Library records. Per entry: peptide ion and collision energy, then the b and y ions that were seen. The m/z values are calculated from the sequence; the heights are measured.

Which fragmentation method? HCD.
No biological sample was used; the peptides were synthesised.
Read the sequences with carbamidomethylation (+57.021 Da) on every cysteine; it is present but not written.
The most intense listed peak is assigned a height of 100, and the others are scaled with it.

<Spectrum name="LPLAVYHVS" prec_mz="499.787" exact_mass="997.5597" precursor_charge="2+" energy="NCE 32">
<mz_array>106.0499 205.1183 211.1441 324.2282 342.1772 394.7187 395.2653 397.7316 443.2451 447.2658 494.3337 505.2405 604.3090 657.3970 675.3461 788.4301 794.4559 885.4828</mz_array>
<intensity_array>2 12 56 7 37 1 7 14 100 3 4 27 21 7 80 50 7 17</intensity_array>
<assignment>"y1" "y2" "b2" "b3" "y3" "y7(2+)" "b4" "b7(2+)" "y8(2+)" "b8(2+)" "b5" "y4" "y5" "b6" "y6" "y7" "b7" "y8"</assignment>
</Spectrum>

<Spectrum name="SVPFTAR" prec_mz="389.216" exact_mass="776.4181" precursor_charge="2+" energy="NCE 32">
<mz_array>175.1190 187.1077 246.1561 296.1661 347.2037 494.2722 591.3250</mz_array>
<intensity_array>21 12 5 41 59 100 90</intensity_array>
<assignment>"y1" "b2" "y2" "y5(2+)" "y3" "y4" "y5"</assignment>
</Spectrum>

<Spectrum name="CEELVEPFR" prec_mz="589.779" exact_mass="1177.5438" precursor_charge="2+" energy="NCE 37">
<mz_array>175.1190 290.0805 322.1874 419.1231 419.2401 532.2072 548.2827 647.3511 760.4352 889.4778 1018.5204</mz_array>
<intensity_array>35 65 4 66 100 6 44 84 70 89 18</intensity_array>
<assignment>"y1" "b2" "y2" "b3" "y3" "b4" "y4" "y5" "y6" "y7" "y8"</assignment>
</Spectrum>

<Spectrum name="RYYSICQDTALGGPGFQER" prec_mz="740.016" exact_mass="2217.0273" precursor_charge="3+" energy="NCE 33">
<mz_array>175.1190 367.1850 395.6957 432.2201 483.2350 570.2671 579.2885 594.2611 636.3100 683.3511 733.3628 790.3842 843.3818 847.4057 960.4897 971.4404 1031.5269 1086.4673 1132.5746 1187.5150 1258.5521 1375.6600</mz_array>
<intensity_array>17 19 6 4 8 10 6 8 16 40 30 26 18 100 32 8 10 12 5 6 18 3</intensity_array>
<assignment>"y1" "y6(2+)" "y7(2+)" "y3" "b3" "b4" "y4" "b9(2+)" "y5" "b5" "y6" "y7" "b6" "y8" "y9" "b7" "y10" "b8" "y11" "b9" "b10" "y13"</assignment>
</Spectrum>